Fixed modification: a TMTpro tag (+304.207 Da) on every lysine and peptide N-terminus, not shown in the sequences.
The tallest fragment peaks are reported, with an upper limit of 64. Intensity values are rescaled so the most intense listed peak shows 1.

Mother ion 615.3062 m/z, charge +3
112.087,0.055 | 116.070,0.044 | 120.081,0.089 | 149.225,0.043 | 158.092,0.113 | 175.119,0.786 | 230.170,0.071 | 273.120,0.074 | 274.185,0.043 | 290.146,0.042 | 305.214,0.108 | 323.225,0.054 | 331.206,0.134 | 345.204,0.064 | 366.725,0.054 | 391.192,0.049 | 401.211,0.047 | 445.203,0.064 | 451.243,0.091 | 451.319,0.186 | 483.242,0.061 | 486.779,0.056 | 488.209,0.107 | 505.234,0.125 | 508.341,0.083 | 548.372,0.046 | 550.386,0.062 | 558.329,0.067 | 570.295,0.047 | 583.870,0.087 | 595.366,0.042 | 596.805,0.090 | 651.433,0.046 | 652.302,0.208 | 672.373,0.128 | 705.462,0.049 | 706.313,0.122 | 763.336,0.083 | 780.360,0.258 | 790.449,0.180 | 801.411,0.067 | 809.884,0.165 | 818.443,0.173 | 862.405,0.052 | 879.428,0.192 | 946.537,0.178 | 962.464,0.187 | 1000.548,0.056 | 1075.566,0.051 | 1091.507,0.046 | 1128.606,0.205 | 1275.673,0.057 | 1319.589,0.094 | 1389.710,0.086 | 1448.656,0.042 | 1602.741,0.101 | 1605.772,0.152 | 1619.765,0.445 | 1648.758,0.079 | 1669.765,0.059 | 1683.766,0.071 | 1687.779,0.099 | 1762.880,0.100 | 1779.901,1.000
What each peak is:
| m/z | ion |
|---|---|
| 175.119 | y1 +R |
| 290.146 | y2 +D |
| 391.192 | y3 +T |
| 505.234 | y4 +N |
| 652.302 | y5 +F |
| 780.360 | y6 +Q |
| 879.428 | y7 +V |
| 345.204 | b3++ +RNN |
| 818.443 | b4 +E |
| 483.242 | b5++ +M[Oxidation] |
| 596.805 | b7++ +VQ |
| 158.092 | y1-NH3 |
| 273.120 | y2-NH3 |
| 488.209 | y4-NH3 |
| 763.336 | y6-NH3 |
| 862.405 | y7-NH3 |
| 962.464 | y8-CH4SO |
| 1091.507 | y9-CH4SO |
| 1319.589 | y11-CH4SO |
| 558.329 | b2-NH3 |
| 672.373 | b3-NH3 |
| 801.411 | b4-NH3 |
| 401.211 | b4-NH3++ |
| 1000.548 | b6-CH4SO |
| 1128.606 | b7-CH4SO |
| 1275.673 | b8-CH4SO |
| 1389.710 | b9-CH4SO |
| 790.449 | a4 |
| 112.087 | imm R-NH3 |
| 120.081 | imm F |
| 305.214 | tag ion |
Ranked matches: {"RNNEM[Oxidation]VQFNTDR": "99%"}
Monoisotopic mass: 1842.8967 Da | Precursor error: +0.0 ppm | Cleavages seen: 9 of 11 | Protein's organism: Mus musculus

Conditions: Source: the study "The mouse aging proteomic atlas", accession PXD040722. The sample was sourced from Mus musculus. Sample conditions: strain: C57BL/6J; genotype: wild type; mixed in run: ages 6, 15, 24 and 30 months. Peptides were generated by digestion with trypsin. Spectra were acquired on Orbitrap Fusion Lumos.